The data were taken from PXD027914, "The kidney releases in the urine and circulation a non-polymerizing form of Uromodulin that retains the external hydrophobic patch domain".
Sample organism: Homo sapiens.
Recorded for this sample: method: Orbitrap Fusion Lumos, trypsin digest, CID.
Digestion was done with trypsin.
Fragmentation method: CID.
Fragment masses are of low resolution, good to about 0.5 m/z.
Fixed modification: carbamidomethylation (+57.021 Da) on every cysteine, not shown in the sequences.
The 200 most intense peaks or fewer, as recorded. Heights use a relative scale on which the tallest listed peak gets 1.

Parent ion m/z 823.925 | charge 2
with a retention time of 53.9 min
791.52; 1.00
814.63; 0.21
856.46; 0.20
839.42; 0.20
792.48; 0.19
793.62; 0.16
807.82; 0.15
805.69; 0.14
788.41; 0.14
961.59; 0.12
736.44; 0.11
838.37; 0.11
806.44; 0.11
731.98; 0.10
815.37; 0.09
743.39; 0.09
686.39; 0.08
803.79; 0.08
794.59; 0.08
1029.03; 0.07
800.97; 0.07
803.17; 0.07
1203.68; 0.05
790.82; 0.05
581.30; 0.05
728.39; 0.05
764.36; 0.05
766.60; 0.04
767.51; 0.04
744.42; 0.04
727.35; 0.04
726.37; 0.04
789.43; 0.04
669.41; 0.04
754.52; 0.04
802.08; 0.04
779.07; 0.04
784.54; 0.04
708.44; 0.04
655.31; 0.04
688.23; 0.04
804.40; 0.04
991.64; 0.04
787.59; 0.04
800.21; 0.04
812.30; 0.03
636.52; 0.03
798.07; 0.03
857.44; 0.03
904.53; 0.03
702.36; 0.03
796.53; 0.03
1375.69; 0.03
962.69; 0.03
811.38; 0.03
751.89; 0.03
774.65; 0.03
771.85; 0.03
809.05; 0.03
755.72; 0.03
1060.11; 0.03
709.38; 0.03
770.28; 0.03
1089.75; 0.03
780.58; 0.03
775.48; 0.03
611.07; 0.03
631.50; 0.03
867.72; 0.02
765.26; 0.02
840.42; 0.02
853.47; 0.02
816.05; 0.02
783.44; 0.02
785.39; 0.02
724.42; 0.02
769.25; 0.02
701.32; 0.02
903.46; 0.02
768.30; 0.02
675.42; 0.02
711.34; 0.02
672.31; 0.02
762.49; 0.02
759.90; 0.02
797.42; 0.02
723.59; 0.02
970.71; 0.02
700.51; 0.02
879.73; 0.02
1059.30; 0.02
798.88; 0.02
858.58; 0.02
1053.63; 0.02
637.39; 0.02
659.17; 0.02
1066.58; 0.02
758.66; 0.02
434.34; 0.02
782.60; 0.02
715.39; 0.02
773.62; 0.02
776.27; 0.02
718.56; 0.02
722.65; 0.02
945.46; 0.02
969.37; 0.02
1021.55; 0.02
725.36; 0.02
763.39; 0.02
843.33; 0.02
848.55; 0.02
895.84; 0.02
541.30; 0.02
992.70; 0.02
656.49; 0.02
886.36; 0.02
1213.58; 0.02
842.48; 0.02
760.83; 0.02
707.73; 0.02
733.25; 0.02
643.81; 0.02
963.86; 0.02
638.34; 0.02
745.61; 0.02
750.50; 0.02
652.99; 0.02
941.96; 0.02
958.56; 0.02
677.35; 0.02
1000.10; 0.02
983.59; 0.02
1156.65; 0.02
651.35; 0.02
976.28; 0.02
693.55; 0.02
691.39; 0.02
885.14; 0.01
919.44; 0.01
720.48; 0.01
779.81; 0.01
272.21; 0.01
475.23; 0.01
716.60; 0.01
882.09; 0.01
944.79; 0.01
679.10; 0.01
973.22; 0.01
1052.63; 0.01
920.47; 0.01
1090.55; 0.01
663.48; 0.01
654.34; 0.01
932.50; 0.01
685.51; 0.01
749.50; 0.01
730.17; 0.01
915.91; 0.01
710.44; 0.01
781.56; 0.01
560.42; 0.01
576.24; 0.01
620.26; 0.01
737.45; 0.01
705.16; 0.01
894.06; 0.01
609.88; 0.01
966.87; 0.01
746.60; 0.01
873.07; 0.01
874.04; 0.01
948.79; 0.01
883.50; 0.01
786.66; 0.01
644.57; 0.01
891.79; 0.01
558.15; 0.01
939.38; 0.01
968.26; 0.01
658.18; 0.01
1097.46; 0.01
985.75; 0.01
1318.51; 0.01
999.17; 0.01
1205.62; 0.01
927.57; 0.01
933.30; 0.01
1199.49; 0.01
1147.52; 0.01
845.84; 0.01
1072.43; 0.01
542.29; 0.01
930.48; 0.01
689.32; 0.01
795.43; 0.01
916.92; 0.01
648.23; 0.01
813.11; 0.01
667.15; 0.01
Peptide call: LASGDNQGIPIM(+15.99)SSIK (99%)
Formula: C69H119N19O25S
Monoisotopic mass: 1645.8345 Da
Intensity explained: 34%
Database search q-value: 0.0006
Source protein: Phosphatidylcholine-sterol acyltransferase (LCAT, P04180)
Location: 247-262
Organism: Homo sapiens
Observed mass: 1645.835 Da
Identified fragments: 791.52 -> y7, 856.46 -> b9, 839.42 -> b9-NH3, 792.48 -> y7 13C, 961.59 -> y9, 838.37 -> b9-H2O, 731.98 -> y14++, 743.39 -> b8, 686.39 -> b7, 1203.68 -> y11, 581.30 -> y5, 744.42 -> b8 13C, 726.37 -> b8-NH3, 669.41 -> b7-NH3, 857.44 -> b9 13C, 904.53 -> y8, 1375.69 -> y13, 962.69 -> y9 13C, 840.42 -> b9-NH3 13C